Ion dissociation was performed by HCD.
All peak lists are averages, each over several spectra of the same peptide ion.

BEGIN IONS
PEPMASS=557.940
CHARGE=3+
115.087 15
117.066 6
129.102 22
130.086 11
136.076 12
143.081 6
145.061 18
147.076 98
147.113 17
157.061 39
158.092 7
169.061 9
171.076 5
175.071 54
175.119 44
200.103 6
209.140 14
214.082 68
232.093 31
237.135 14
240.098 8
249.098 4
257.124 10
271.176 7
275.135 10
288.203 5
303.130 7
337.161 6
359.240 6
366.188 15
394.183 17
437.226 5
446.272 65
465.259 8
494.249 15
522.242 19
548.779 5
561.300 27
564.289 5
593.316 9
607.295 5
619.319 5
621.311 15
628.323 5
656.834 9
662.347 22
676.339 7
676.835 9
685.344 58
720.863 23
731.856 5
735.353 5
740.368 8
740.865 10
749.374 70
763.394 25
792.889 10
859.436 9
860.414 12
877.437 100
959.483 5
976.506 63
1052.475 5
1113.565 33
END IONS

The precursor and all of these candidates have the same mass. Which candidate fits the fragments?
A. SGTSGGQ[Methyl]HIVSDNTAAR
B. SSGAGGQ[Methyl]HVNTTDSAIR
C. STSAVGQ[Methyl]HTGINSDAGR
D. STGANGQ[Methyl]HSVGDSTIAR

B
Matched b and y ions per candidate: 4 for A, 18 for B, 5 for C and 6 for D.

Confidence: 0.99
Fragment annotation: 117.066 = internal SG-CO; 145.061 = internal SG; 147.076 = a2; 157.061 = b2-H2O; 158.092 = y1-NH3; 175.071 = b2; 175.119 = y1; 200.103 = internal GQ[Methyl]; 209.140 = internal HV-CO; 214.082 = b3-H2O; 232.093 = b3; 237.135 = internal HV; 257.124 = internal GGQ[Methyl]; 271.176 = y2-NH3; 275.135 = a4; 288.203 = y2; 303.130 = b4; 337.161 = internal GQ[Methyl]H; 359.240 = y3; 394.183 = internal GGQ[Methyl]H; 446.272 = y4; 561.300 = y5; 619.319 = y11-H2O++; 628.323 = y11++; 656.834 = y12++; 662.347 = y6; 676.339 = y13-H2O++; 676.835 = y13-NH3++; 685.344 = y13++; 720.863 = y14++; 763.394 = y7; 792.889 = y16++; 860.414 = y8-NH3; 877.437 = y8; 959.483 = y9-NH3; 976.506 = y9; 1113.565 = y10